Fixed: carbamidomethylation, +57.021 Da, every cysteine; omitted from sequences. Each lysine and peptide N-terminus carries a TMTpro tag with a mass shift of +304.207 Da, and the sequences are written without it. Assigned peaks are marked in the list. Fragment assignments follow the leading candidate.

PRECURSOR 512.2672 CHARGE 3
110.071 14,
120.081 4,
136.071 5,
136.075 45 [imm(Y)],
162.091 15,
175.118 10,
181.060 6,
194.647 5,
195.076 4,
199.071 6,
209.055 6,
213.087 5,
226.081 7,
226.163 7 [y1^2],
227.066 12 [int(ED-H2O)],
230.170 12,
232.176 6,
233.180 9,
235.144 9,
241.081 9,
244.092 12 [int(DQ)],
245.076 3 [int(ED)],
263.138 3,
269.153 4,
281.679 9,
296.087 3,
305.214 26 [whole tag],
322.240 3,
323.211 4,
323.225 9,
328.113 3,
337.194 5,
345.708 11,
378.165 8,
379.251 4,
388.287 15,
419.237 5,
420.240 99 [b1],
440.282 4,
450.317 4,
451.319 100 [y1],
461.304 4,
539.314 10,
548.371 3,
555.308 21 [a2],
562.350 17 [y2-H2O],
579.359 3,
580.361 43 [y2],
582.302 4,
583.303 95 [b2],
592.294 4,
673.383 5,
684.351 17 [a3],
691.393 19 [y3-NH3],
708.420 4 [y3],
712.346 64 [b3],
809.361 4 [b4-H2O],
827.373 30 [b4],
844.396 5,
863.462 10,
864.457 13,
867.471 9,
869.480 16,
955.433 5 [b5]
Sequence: DYEDQQ[Deamidated]K
Confidence in the match: near certain
Mods: deamidation on Q6; Formula: C54[13C]14H105N11[15N]4O24; Mass error: -0.7 ppm; Cleavages seen: 6 of 6; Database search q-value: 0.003; Taxon: Homo sapiens; Order taken from the database: none

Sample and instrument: This one is from Homo sapiens. Digestion: trypsin. The instrument was Orbitrap Exploris 480, and the fragmentation method was HCD.